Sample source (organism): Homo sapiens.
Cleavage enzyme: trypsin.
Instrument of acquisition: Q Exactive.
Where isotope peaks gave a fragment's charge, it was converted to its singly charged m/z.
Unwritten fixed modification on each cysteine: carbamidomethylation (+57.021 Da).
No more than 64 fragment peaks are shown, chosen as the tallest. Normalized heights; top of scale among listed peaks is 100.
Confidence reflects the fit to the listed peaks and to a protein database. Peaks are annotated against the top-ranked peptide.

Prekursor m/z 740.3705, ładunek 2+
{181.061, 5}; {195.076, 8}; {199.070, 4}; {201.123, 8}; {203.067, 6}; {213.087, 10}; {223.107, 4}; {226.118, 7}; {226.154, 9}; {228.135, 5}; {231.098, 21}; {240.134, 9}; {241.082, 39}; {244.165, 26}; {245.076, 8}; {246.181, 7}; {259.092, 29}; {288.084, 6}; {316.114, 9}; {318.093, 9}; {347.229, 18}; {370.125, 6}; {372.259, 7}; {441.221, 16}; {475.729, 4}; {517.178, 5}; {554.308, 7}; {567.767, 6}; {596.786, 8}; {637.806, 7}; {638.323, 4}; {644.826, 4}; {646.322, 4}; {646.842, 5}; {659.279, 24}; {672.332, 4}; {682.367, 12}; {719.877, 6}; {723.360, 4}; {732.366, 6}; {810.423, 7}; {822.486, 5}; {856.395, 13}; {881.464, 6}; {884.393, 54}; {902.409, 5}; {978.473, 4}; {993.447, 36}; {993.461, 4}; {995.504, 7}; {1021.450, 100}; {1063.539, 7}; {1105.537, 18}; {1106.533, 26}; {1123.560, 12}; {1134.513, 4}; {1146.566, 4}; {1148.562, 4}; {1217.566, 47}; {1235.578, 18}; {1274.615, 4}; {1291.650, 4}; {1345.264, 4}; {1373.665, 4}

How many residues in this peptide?
13 amino acid residues.

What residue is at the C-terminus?
Arginine (R)

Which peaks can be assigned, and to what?
y3 441.221
y4 554.308
y11 2+ 646.322
y5 682.367
y6 810.423
y7 881.464
y8-NH3 978.473
y8 995.504
y9-NH3 1106.533
y9 1123.560
y11-NH3 1274.615
y11 1291.650

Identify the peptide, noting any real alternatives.
1) TSPAQNAQQLHER - secure